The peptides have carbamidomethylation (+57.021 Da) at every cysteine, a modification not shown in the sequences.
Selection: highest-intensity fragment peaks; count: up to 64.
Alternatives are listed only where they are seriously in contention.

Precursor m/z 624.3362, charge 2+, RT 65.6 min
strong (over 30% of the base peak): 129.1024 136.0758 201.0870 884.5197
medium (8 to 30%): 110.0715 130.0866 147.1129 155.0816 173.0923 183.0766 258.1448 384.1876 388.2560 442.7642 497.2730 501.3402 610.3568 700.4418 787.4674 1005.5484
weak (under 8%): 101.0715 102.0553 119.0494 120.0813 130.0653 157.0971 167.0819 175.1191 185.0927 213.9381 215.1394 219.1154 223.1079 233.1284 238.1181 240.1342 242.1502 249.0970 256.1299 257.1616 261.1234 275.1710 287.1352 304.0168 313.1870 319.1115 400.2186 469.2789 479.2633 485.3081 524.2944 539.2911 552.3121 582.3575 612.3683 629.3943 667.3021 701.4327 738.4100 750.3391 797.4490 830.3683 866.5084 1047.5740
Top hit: EAYPSAQILQK
Match confidence: confident
Next best: none
Chemical formula: C56H90N14O18; Theoretical neutral mass: 1246.6558 Da; Intensity explained: 81%; Bonds covered: 9 of 10; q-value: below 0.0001; Stretches of unproven order: E1-A2
Fragment annotation:
- 101.0715: immonium Q
- 102.0553: a1
- 129.1024: y1-H2O
- 130.0866: y1-NH3
- 136.0758: immonium Y
- 147.1129: y1
- 157.0971: internal-PS-CO
- 167.0819: internal-PS-H2O
- 173.0923: a2
- 183.0766: b2-H2O
- 185.0927: internal-PS
- 201.0870: b2
- 233.1284: internal-YP-CO
- 238.1181: internal-PSA-H2O
- 242.1502: internal-QI
- 256.1299: internal-PSA
- 257.1616: y2-H2O
- 258.1448: y2-NH3
- 261.1234: internal-YP
- 275.1710: y2
- 287.1352: internal-SAQ
- 313.1870: internal-AQI
- 384.1876: internal-PSAQ
- 388.2560: y3
- 400.2186: internal-SAQI
- 442.7642: y8++
- 497.2730: internal-PSAQI
- 501.3402: y4
- 524.2944: y9++
- 610.3568: internal-PSAQIL
- 612.3683: y5-NH3
- 629.3943: y5
- 700.4418: y6
- 787.4674: y7
- 866.5084: y8-H2O
- 884.5197: y8
- 1047.5740: y9

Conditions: Species of origin: Helicobacter cinaedi CCUG 18818 = ATCC BAA-847. Sample conditions: strain: ATCC BAA-847. The protease here was trypsin. Recorded on Q Exactive HF.